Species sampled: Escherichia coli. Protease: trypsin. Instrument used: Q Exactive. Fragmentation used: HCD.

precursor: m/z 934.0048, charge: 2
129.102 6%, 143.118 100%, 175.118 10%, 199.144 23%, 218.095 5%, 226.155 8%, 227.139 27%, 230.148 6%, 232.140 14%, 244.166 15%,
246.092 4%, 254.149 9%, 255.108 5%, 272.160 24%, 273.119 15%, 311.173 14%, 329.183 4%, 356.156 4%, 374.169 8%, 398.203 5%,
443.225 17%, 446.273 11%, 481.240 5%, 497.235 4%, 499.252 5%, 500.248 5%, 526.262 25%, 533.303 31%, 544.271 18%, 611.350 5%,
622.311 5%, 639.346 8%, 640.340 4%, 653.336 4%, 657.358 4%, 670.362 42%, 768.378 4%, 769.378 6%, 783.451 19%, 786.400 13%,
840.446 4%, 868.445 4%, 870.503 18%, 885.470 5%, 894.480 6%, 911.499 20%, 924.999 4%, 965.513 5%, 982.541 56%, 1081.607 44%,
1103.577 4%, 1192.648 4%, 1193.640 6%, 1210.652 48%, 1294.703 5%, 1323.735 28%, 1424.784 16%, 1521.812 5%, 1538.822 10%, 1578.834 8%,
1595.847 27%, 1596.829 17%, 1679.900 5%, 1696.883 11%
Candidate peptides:
#1 (cam)-LTGNTLEVAQLHSTLGR [0.80]
Observed mass: 1865.995 Da
Interpreted peaks:
143.118: a1
175.118: y1
232.140: y2
244.166: a2
254.149: b2-H2O
255.108: internal TGN-H2O
272.160: b2
273.119: internal TGN
311.173: b3-H2O
329.183: b3
374.169: internal TGNT
443.225: b4
446.273: y4
526.262: b5-H2O
533.303: y5
544.271: b5
639.346: b6-H2O
653.336: y6-NH3
657.358: b6
670.362: y6
768.378: b7-H2O
769.378: b7-NH3
783.451: y7
786.400: b7
840.446: y16-NH3++
868.445: b8-NH3
885.470: b8
894.480: y8-NH3
911.499: y8
924.999: precursor-H2O++
965.513: y9-NH3
982.541: y9
1081.607: y10
1192.648: y11-H2O
1193.640: y11-NH3
1210.652: y11
1323.735: y12
1424.784: y13
1521.812: y14-NH3
1538.822: y14
1578.834: y15-NH3
1595.847: y15
1696.883: y16